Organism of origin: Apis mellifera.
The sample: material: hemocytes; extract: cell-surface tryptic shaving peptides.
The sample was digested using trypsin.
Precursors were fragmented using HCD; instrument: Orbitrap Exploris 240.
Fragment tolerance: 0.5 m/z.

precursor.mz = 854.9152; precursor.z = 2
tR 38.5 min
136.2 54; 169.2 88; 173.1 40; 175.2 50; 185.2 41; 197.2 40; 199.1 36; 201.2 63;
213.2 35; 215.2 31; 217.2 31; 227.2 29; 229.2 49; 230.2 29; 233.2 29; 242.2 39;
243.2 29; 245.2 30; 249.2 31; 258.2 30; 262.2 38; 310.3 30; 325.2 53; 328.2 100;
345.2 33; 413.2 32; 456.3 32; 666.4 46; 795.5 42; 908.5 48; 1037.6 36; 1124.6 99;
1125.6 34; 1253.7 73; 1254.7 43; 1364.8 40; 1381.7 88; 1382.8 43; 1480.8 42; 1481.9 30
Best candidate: MPVQESEIEQYISR (confidence 99%)
Theoretical neutral mass: 1707.8138 Da
Cleavages seen: 10 of 13
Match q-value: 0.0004
Observed mass: 1707.816 Da
Cleavage: one end was not made by the enzyme
Residues the ladder does not order: M1-P2, Q10-I12
Annotated peaks:
ion	m/z
imm Y	136.2
y1	175.2
a2	201.2
b2	229.2
y2	262.2
b3-H2O	310.3
b3	328.2
b4	456.3
y5	666.4
y6	795.5
y7	908.5
y8	1037.6
y9	1124.6
y9 iso1	1125.6
y10	1253.7
y10 iso1	1254.7
y11	1381.7
y11 iso1	1382.8
y12	1480.8
y12 iso1	1481.9